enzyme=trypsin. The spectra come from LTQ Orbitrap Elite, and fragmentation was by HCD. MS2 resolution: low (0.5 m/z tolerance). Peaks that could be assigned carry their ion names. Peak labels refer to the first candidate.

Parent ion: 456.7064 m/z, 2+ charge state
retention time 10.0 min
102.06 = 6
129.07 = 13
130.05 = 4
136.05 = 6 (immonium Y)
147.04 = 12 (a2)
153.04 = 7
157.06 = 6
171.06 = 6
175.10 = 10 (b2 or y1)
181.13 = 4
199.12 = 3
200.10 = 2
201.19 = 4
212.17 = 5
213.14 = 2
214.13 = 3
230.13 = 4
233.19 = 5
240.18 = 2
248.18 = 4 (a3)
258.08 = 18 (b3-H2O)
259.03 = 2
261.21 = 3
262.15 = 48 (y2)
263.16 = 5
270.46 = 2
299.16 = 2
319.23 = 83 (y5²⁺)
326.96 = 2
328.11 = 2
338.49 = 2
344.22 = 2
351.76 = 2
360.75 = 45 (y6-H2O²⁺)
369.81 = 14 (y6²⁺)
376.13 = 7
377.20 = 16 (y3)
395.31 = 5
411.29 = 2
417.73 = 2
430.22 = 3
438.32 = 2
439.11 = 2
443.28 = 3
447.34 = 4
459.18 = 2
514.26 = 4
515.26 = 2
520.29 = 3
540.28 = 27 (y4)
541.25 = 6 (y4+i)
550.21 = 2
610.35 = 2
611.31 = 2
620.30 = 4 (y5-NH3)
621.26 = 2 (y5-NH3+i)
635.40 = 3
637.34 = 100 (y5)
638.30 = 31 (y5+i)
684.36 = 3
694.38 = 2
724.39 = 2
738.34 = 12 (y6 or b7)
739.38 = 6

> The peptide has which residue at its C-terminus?
It is arginine (R).

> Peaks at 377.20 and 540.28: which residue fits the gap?
The gap equals 163.08 and corresponds to tyrosine (Y), which has a residue mass of 163.06.

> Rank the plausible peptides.
SSTPYDSR
Chance of being right: 99%

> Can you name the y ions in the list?
y2, y3, y4, y5 and y6.

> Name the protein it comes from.
NAD-dependent protein deacetylase (cobB, B8I377, Ruminiclostridium cellulolyticum), residues 216 to 223.

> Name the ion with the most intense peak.
m/z 637.34 is due to y5, that is, the last 5 residues (PYDSR), charge 1+.

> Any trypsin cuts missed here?
No missed sites.